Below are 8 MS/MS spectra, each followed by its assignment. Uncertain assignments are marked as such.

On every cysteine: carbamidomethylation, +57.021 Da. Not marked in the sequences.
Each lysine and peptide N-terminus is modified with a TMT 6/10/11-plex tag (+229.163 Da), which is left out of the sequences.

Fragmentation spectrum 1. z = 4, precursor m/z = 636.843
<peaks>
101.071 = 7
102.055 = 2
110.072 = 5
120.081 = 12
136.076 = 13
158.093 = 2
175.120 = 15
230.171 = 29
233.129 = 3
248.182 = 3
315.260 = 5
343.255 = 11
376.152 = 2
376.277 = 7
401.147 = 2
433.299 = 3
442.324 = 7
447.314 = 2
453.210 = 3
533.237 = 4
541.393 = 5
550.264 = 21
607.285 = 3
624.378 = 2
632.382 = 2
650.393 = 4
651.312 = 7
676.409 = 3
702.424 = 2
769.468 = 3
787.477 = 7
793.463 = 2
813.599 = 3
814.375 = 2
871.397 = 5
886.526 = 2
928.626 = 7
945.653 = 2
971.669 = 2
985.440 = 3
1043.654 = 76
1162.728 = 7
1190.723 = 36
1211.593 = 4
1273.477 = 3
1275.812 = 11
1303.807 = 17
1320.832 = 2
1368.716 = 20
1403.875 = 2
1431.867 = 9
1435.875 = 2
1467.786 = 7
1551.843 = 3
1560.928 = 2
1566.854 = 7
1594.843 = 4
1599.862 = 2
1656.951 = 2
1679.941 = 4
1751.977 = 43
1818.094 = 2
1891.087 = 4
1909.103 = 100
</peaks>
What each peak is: 101.071: immonium Q, 120.081: immonium F, 136.076: immonium Y, 158.093: y1-NH3, 175.120: y1, 230.171: whole tag, 315.260: a1, 343.255: b1, 376.152: internal PYD, 453.210: y3, 533.237: y4-NH3, 550.264: y4, 651.312: y5, 813.599: b3, 814.375: y6, 871.397: y7, 928.626: b4, 985.440: y8, 1043.654: b5, 1162.728: a6, 1190.723: b6, 1275.812: a7, 1303.807: b7, 1403.875: a8, 1431.867: b8, 1656.951: b10-NH3
Call: LIKDDFLQQNGYTPYDR [0.99]
Chemical formula: C110[13C]8H180N26[15N]2O34; Calculated mass: 2543.3426 Da

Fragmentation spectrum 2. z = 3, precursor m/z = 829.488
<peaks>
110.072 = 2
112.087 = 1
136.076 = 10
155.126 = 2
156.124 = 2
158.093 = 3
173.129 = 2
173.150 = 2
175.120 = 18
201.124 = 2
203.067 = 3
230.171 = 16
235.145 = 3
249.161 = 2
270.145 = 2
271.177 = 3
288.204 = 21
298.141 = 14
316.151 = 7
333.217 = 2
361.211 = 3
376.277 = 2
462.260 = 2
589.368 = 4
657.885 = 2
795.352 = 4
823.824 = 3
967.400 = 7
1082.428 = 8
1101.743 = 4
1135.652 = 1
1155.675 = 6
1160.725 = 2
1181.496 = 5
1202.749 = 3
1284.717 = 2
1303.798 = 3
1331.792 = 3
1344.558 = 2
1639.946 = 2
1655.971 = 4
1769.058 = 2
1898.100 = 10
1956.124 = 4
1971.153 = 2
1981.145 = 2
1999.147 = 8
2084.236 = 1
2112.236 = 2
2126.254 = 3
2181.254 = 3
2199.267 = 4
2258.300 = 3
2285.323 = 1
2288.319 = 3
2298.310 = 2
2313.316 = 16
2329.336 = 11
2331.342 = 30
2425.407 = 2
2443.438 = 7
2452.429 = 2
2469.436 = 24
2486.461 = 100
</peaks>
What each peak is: 112.087: immonium R-NH3, 158.093: y1-NH3, 175.120: y1, 230.171: whole tag, 271.177: y2-NH3, 288.204: y2, 333.217: a1, 361.211: b1, 462.260: b2, 589.368: y5, 657.885: b7-NH3²⁺, 1155.675: y10, 1202.749: b6, 1284.717: y11, 1303.798: a7, 1331.792: b7, 1655.971: b10, 1769.058: b11, 1898.100: b12, 1971.153: a13, 1981.145: b13-H2O, 1999.147: b13, 2084.236: a14, 2112.236: b14, 2126.254: y16, 2181.254: b15-H2O, 2199.267: b15, 2486.461: precursor
Call: MTLKNREPVQLETLSIR [0.99]
Chemical formula: C103[13C]8H194N28[15N]2O31S; Calculated mass: 2485.4456 Da

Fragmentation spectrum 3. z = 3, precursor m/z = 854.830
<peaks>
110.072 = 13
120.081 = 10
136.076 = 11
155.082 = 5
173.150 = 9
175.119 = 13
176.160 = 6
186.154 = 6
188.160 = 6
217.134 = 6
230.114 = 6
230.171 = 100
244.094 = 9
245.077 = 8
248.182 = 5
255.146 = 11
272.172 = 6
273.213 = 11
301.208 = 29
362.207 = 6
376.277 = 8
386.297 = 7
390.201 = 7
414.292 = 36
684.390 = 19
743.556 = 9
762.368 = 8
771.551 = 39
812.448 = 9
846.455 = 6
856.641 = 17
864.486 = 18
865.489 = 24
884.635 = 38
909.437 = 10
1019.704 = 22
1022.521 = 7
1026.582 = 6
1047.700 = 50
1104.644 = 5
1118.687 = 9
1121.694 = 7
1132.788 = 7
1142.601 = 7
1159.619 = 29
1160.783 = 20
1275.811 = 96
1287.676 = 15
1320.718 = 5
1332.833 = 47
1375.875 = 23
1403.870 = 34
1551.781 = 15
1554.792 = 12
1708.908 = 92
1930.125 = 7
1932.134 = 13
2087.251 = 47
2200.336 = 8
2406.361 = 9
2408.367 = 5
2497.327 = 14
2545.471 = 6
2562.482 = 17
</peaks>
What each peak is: 136.076: immonium Y, 230.114: internal TQ, 230.171: whole tag, 244.094: y2-H2O, 245.077: y2-NH3, 273.213: a1, 301.208: b1, 386.297: a2, 414.292: b2, 684.390: internal PNKD, 743.556: a3, 771.551: b3, 856.641: a4, 884.635: b4, 1019.704: a5, 1047.700: b5, 1132.788: a6, 1142.601: y8-NH3, 1159.619: y8, 1160.783: b6, 1275.811: b7, 1287.676: y10, 1332.833: b8, 1375.875: a9, 1403.870: b9, 2087.251: b13, 2200.336: b14, 2562.482: precursor
Call: ALKIYLDGAPNKDLTQD [0.99]
Chemical formula: C107[13C]12H195N24[15N]3O34; Calculated mass: 2561.4673 Da

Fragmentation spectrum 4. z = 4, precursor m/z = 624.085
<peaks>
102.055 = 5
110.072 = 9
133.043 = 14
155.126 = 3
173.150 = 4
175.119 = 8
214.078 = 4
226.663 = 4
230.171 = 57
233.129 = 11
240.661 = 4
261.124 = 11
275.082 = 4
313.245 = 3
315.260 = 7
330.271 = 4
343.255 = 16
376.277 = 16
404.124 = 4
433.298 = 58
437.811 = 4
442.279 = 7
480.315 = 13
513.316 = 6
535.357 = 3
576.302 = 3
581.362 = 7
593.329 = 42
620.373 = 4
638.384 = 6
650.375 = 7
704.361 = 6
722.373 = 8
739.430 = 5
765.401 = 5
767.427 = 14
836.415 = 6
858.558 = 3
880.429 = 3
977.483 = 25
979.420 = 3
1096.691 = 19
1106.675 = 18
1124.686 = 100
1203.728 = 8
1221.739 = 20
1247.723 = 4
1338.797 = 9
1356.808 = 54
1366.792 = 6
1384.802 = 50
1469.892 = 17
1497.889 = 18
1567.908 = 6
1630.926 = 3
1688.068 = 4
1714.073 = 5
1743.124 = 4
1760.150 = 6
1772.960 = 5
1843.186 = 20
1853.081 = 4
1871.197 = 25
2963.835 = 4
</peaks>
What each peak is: 102.055: immonium E, 110.072: immonium H, 133.043: immonium C(cam), 230.171: whole tag, 233.129: internal PY-CO, 240.661: b2²⁺, 261.124: internal PY, 275.082: internal CN, 315.260: a1, 343.255: b1, 376.277: y1, 404.124: internal CNE, 433.298: y2, 480.315: b2, 576.302: y10³⁺, 581.362: b3, 593.329: y3, 620.373: b4-H2O, 638.384: b4, 704.361: y4-H2O, 722.373: y4, 739.430: a5, 767.427: b5, 836.415: y5, 979.420: y6-NH3, 1096.691: a6, 1106.675: b6-H2O, 1124.686: b6, 1203.728: b7-H2O, 1221.739: b7, 1356.808: a8, 1366.792: b8-H2O, 1384.802: b8, 1469.892: a9, 1497.889: b9
Call: IHTGEKPYICNECGK [0.80]; else IHTGEKPYLCNECGK [0.15]
The sequence fits with Ile and with Leu.

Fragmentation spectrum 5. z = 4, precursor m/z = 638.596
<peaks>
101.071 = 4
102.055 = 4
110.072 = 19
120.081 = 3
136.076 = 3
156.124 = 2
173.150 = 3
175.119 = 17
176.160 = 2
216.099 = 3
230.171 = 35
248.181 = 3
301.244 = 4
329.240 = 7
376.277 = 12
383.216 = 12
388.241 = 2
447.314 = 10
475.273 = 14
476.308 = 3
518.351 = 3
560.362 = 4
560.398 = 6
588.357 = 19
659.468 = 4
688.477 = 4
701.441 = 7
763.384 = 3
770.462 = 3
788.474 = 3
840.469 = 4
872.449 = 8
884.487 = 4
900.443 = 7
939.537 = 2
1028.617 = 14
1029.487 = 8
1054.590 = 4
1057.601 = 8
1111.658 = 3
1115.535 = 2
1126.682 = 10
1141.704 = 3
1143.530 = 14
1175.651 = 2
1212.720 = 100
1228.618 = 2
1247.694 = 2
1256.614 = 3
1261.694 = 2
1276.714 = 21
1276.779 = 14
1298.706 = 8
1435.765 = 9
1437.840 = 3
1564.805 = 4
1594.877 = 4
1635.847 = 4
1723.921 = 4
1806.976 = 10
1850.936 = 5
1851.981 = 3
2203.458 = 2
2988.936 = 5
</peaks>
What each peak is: 101.071: immonium Q, 102.055: immonium E, 110.072: immonium H, 175.119: y1, 230.171: whole tag, 383.216: y3, 388.241: b2, 475.273: b3, 560.362: a4, 588.357: b4, 701.441: b5, 770.462: b6-H2O, 788.474: b6, 1298.706: y9, 1435.765: y10, 1564.805: y11, 1635.847: y12, 1850.936: y14
Call: SASLISQAEHSLKENDHAR [0.99]
Chemical formula: C102[13C]8H181N31[15N]2O36; Calculated mass: 2550.3556 Da

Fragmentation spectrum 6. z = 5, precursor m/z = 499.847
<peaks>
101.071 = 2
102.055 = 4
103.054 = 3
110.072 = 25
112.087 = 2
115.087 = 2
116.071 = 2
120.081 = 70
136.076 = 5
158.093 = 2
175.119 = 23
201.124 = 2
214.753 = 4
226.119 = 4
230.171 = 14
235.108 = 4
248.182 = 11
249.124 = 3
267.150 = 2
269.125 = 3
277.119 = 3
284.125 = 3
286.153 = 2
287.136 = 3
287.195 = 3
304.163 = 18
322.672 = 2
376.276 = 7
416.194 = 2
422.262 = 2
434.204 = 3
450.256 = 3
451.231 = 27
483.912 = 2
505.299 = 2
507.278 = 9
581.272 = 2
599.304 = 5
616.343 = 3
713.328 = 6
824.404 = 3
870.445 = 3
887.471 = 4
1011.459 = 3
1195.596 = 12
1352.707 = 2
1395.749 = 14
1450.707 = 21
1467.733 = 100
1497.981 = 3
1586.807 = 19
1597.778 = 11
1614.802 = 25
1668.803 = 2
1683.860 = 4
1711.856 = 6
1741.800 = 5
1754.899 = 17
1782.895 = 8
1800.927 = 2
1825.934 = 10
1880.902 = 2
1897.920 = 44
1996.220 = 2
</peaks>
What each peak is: 102.055: immonium E, 110.072: immonium H, 112.087: immonium R-NH3, 120.081: immonium F, 136.076: immonium Y, 158.093: y1-NH3, 175.119: y1, 226.119: y3²⁺, 230.171: whole tag, 249.124: internal FE-CO, 277.119: internal FE, 284.125: internal PAD, 286.153: y2-H2O, 287.136: y2-NH3, 287.195: b1, 304.163: y2, 322.672: b4²⁺, 422.262: a2, 434.204: y3-NH3, 450.256: b2, 451.231: y3, 507.278: b3, 581.272: y4-NH3, 713.328: y5, 870.445: b6-NH3, 887.471: b6, 1011.459: y8-NH3, 1352.707: b10, 1450.707: b11-NH3, 1467.733: b11, 1586.807: a12, 1597.778: b12-NH3, 1614.802: b12, 1683.860: a13, 1711.856: b13, 1754.899: a14, 1782.895: b14, 1880.902: b15-NH3, 1897.920: b15
Call: GYGHSRPPDRDFPADFFER [0.99]
Chemical formula: C110[13C]4H160N31[15N]O32; Calculated mass: 2494.1981 Da

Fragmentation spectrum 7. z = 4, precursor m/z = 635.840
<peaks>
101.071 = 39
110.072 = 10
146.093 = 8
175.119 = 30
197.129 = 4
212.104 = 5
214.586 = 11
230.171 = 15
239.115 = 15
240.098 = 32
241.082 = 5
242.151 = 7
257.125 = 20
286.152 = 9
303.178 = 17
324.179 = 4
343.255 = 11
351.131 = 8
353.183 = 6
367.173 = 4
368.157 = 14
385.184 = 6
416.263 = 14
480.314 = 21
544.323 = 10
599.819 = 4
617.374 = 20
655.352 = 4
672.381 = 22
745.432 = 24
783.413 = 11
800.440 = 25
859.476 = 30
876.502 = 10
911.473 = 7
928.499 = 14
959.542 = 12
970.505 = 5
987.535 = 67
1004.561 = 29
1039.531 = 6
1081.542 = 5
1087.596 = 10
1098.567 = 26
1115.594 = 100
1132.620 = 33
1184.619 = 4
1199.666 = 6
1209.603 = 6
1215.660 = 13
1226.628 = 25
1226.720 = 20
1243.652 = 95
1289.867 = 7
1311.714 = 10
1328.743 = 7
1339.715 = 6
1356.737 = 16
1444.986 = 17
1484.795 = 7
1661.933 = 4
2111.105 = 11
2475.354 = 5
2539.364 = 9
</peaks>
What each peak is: 101.071: immonium Q, 110.072: immonium H, 175.119: y1, 230.171: whole tag, 242.151: internal QI, 257.125: internal QQ, 286.152: y2-NH3, 303.178: y2, 343.255: b1, 385.184: internal QQQ, 416.263: y3, 480.314: b2, 544.323: y4, 617.374: b3, 655.352: y5-NH3, 672.381: y5, 745.432: b4, 783.413: y6-NH3, 800.440: y6, 859.476: b5, 911.473: y7-NH3, 928.499: y7, 959.542: a6, 970.505: b6-NH3, 987.535: b6, 1039.531: y8-NH3, 1087.596: a7, 1098.567: b7-NH3, 1115.594: b7, 1184.619: y9, 1215.660: a8, 1226.628: b8-NH3, 1243.652: b8, 1328.743: a9, 1339.715: b9-NH3, 1356.737: b9, 1484.795: b10
Call: LHHQNQQQIQQQQQQLQR [0.99]
Chemical formula: C103[13C]4H175N38[15N]O33; Calculated mass: 2539.3319 Da

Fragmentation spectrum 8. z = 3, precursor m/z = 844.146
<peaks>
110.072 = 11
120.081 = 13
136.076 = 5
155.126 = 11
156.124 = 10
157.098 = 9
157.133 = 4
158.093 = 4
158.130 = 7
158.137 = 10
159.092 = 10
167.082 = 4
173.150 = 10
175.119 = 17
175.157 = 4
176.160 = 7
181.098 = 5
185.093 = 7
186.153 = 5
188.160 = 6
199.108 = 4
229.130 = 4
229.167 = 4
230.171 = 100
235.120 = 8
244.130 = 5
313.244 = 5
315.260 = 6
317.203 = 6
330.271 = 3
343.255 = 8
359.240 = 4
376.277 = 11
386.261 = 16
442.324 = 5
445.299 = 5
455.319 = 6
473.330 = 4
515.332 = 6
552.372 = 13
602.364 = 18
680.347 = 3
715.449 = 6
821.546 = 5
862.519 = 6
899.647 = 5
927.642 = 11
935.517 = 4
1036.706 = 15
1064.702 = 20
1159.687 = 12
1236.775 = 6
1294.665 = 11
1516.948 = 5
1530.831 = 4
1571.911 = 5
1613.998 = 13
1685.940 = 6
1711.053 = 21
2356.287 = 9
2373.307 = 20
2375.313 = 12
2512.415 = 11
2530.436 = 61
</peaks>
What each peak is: 120.081: immonium F, 136.076: immonium Y, 230.171: whole tag, 317.203: b1, 376.277: y1, 935.517: b6, 1236.775: y6, 1294.665: b9, 2530.436: precursor
Call: SIYGERFPDENFKLK [0.90]
Chemical formula: C109[13C]12H187N24[15N]3O31; Calculated mass: 2529.4200 Da

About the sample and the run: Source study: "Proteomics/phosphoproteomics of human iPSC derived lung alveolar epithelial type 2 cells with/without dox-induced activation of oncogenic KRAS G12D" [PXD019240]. Species: Homo sapiens. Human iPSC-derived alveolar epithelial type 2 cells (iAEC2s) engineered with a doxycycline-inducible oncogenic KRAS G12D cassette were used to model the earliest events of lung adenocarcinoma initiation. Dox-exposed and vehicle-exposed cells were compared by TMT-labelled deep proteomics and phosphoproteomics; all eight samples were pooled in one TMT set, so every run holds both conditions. Proteolysis was carried out with trypsin. Source instrument: Q Exactive HF-X. Fragment peaks have been charge-reduced to 1+ wherever their charge could be determined.